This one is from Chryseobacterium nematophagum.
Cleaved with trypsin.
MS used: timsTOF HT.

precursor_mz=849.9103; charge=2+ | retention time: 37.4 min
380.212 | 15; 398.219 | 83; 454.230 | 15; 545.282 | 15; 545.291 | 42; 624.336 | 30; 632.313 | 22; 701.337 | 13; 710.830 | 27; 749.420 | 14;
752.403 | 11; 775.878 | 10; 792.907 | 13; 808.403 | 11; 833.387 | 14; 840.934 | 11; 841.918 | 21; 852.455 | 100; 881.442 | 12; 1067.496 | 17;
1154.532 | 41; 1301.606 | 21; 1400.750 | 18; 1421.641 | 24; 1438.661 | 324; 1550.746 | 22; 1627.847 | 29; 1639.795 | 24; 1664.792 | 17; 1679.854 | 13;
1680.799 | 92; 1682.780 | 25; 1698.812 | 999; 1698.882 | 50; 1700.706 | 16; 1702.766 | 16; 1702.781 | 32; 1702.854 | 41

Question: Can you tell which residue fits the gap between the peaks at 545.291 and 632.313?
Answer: The observed gap, 87.022, agrees with the residue mass of serine (S), 87.032.

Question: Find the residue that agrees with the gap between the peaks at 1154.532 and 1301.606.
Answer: The residue matching the gap of 147.074 is phenylalanine (F), residue mass 147.068.

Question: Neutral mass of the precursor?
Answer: The calculation (m/z − 1.00728) × 2 returns 1697.806 Da.

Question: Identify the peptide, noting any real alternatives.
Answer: FIHFSGEEQGLYGSK
P(correct): 0.99

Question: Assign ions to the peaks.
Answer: 454.230: y_4, 624.336: y_6, 752.403: y_7, 881.442: y_8, 1067.496: y_10, 1154.532: y_11, 1301.606: y_12, 1438.661: y_13, 398.219: b_3, 545.291: b_4, 632.313: b_5, 1421.641: y_13-17, 710.830: y_13-18(2+), 380.212: b_3-18, 1698.812: p

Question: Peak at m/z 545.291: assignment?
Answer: At m/z 545.291: b_4, corresponding to the first 4 residues (FIHF), charge 1+.

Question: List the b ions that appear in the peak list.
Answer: b3, b4 and b5.

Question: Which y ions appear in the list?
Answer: y4, y6, y7, y8, y10, y11, y12 and y13.